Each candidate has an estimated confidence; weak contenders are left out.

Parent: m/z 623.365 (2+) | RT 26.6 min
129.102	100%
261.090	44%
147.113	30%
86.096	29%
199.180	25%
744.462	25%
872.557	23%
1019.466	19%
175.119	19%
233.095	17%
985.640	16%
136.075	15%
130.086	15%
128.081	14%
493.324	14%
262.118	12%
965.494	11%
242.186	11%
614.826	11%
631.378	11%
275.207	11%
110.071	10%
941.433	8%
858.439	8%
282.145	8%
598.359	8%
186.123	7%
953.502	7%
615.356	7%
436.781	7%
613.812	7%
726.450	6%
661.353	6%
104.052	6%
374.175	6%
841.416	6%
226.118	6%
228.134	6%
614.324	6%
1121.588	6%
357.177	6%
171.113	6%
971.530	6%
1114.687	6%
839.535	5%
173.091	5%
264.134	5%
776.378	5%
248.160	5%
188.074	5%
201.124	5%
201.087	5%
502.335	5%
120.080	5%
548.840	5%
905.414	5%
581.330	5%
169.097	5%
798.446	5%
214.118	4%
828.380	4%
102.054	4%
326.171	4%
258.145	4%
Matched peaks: 147.11 [y1] | 275.21 [y2] | 502.34 [y4] | 631.38 [y5] | 744.46 [y6] | 872.56 [y7] | 436.78 [y7(2+)] | 985.64 [y8] | 493.32 [y8(2+)] | 1114.69 [y9] | 261.09 [b2] | 374.18 [b3] | 615.36 [b5] | 858.44 [b7] | 971.53 [b8] | 129.10 [y1-18] | 130.09 [y1-17] | 726.45 [y6-18] | 548.84 [y9-18(2+)] | 841.42 [b7-17] | 233.10 [a2] | 228.13 [internal NL] | 242.19 [internal IK] | 357.18 [internal IEN] | 86.10 [L/I immonium] | 102.05 [E immonium] | 104.05 [M immonium]
Top candidate: MEIKIENLKK [99%]
Theoretical neutral mass: 1244.7162 Da
Explained intensity: 59%
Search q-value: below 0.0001
Measured neutral mass: 1244.715 Da
Order not fixed by the main ion series: none

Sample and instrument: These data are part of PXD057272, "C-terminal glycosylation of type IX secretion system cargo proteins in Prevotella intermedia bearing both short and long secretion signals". Sample origin: Prevotella intermedia ATCC 25611 = DSM 20706. Digestion: trypsin. These spectra were measured on Orbitrap Fusion Lumos.